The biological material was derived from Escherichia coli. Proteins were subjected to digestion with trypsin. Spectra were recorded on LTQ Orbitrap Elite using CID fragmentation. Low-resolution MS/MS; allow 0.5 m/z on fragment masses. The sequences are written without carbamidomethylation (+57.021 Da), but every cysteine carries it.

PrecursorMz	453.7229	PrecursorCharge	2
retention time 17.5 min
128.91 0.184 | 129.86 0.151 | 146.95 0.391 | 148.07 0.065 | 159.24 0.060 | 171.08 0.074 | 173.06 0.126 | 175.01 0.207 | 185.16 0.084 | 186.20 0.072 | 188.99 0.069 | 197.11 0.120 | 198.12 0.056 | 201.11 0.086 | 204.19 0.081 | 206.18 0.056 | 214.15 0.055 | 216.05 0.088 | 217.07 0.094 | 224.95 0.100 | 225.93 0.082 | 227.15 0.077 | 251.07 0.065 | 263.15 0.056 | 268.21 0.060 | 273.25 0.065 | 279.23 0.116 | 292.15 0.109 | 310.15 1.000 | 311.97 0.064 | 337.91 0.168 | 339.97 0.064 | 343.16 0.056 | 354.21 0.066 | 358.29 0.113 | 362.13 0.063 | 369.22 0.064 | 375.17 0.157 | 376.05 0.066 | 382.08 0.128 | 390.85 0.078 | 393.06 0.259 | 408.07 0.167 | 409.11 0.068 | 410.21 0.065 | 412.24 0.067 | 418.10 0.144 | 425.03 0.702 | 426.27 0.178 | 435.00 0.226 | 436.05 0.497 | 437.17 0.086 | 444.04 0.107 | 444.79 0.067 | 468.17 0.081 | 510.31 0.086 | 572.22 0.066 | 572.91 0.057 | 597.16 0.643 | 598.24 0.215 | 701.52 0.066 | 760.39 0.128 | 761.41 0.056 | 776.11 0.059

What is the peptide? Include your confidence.
1) [Gln->pyro-Glu]-QREAEYK, 98%

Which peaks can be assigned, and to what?
146.95 is y1, 251.07 is b2-NH3, 268.21 is b2, 292.15 is y2-H2O, 310.15 is y2, 369.22 is a3, 468.17 is b4, 510.31 is y4, 597.16 is b5, 598.24 is b5 isotope, 760.39 is b6, 761.41 is b6 isotope

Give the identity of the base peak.
The ion y2 accounts for m/z 310.15: the last 2 residues (YK), charge 1+.

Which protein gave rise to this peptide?
Tryptophanase (tnaA, Q8XB34), residues 240 to 246.

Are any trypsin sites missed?
1 missed, following R2.

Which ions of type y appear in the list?
y1, y2 and y4.